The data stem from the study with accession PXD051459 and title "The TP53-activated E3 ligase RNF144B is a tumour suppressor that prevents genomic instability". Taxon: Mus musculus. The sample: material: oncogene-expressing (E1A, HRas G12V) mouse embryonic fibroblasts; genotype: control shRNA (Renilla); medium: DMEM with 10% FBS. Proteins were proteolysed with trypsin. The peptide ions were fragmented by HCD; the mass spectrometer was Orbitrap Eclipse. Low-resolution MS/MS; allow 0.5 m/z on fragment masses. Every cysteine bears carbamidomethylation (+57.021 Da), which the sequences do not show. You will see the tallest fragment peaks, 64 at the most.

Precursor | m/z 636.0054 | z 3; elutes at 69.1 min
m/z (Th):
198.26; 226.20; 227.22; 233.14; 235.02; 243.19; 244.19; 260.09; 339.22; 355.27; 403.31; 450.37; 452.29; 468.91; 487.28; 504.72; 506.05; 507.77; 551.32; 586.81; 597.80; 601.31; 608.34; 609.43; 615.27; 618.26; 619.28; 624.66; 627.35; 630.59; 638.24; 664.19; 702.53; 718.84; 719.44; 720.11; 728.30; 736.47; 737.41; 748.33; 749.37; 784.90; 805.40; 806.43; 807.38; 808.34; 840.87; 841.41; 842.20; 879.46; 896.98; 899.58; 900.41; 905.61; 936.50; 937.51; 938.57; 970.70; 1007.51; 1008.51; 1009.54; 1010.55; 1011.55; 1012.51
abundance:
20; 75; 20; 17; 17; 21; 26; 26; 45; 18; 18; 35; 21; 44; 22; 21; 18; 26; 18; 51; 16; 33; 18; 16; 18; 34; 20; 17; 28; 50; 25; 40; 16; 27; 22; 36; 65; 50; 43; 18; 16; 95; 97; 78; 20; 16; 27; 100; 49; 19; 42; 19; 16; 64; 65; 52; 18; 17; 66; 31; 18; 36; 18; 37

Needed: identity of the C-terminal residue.
Lysine, symbol K.

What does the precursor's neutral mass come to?
With 1.00728 as the proton mass, (m/z − 1.00728) × 3 = 1904.994 Da.

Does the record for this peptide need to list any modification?
None.

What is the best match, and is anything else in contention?
1. PQLLQGVYAMGFNRPSK: 99%

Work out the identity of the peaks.
- 226.20: b2
- 244.19: y4++
- 339.22: b3
- 403.31: y7++
- 450.37: b8++
- 452.29: b4
- 468.91: y8++
- 487.28: y4
- 551.32: b10++
- 601.31: y5
- 664.19: y12++
- 728.30: y13++
- 736.47: b7
- 748.33: y6
- 784.90: y14++
- 805.40: y7
- 841.41: y15++
- 899.58: b8
- 936.50: y8
- 1007.51: y9
- 1008.51: y9 isotope

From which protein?
ATP-dependent RNA helicase DDX19A (Ddx19a, Q61655), residues 100 to 116 (other genes whose proteins hold it: 1).